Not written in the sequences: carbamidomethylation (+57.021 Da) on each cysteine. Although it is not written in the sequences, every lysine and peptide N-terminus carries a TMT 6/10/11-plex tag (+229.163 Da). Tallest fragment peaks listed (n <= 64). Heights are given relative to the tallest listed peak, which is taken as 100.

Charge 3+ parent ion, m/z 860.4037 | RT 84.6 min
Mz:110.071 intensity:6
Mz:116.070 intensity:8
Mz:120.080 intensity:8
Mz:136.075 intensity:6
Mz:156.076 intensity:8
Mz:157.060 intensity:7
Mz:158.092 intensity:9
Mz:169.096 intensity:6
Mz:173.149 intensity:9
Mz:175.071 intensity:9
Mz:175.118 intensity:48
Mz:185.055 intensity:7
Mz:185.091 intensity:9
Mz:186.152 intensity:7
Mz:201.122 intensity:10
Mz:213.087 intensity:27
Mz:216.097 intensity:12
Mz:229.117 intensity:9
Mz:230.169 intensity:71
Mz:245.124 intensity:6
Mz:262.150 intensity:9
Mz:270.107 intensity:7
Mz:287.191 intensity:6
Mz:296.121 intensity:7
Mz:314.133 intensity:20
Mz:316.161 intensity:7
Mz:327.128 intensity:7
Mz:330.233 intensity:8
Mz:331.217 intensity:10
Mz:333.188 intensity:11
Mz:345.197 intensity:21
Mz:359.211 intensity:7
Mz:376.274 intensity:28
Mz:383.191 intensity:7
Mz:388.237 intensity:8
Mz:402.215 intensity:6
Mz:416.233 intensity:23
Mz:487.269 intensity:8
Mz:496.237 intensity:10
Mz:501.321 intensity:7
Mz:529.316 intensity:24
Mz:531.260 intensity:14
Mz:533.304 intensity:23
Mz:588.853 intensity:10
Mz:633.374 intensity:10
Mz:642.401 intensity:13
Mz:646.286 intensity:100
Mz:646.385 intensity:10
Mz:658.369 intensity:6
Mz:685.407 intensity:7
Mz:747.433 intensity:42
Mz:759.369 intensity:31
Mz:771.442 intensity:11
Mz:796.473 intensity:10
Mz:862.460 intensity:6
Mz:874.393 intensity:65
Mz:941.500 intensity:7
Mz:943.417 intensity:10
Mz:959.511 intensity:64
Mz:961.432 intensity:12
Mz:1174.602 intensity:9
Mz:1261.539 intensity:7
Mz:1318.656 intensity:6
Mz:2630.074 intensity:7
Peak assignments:
y1 +R 175.118
y2 +S 262.150
y3 +A 333.188
y5 +SI 533.304
y6 +I 646.385
y7 +T 747.433
y8 +D 862.460
y9 +P 959.511
y11 +SQ 1174.602
y13 +GS 1318.656
b1 +D 345.197
b2 +G 402.215
b3 +E 531.260
b4 +D 646.286
b5 +L 759.369
b6 +D 874.393
b7 +S 961.432
b10 +QGD 1261.539
y1-NH3 158.092
y2-NH3 245.124
y3-NH3 316.161
y9-H2O 941.500
b7-H2O 943.417
SS-H2O internal 157.060
SS internal 175.071
PD-CO internal 185.091
IS internal 201.122
PD internal 213.087
SQ internal 216.097
DL internal 229.117
PDT-H2O internal 296.121
PDT internal 314.133
tag ion 230.169
Top candidate: DGEDLDSQGDGSSQPDTISIASR, 0.99
Theoretical neutral mass: 2578.1834 Da
Explained intensity: 70%
Backbone bonds with an ion: 17 of 22
Protein match: Triple functional domain protein (TRIO, O75962)
Order not fixed by the main ion series: Q8-D10, G11-S12, S13-Q14, S19-I20

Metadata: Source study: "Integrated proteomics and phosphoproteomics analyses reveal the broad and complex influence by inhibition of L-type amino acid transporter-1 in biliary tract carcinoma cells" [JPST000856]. Source species: Homo sapiens. Recorded for this sample: strain: KKU-055; material: biliary tract cancer cells; extract: whole proteome. Enzyme: trypsin. Acquired on Q Exactive.